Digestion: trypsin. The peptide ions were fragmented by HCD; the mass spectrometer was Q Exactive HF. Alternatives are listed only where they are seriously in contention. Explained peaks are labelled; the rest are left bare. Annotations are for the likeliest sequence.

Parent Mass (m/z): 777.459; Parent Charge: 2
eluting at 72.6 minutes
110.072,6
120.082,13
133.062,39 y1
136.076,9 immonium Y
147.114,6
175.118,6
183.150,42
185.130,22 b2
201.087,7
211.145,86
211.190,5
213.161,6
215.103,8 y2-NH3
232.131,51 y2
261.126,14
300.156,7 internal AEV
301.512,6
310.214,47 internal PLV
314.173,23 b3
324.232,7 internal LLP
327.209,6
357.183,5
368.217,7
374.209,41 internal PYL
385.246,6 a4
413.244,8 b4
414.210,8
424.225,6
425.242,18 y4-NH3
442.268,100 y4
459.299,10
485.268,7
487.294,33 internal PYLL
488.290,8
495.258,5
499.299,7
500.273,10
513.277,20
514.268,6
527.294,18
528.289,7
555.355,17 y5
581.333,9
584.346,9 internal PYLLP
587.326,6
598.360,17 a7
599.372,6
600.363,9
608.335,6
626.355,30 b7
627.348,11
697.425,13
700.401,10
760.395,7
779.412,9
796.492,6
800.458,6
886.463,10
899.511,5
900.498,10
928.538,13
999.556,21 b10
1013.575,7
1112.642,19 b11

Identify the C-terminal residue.
That is asparagine (N).

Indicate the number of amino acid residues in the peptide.
Length: 15 residues.

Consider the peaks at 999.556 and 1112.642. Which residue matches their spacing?
The interval measures 113.086 and matches leucine or isoleucine (L/I), residue mass 113.084.

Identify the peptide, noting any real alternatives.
{"IAEVGGVPYLLPLVN": 0.99}

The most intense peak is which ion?
m/z 442.268 represents y4, namely the last 4 residues (PLVN), charge 1+.

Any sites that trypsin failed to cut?
No missed sites.

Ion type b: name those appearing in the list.
b2, b3, b4, b7, b10 and b11.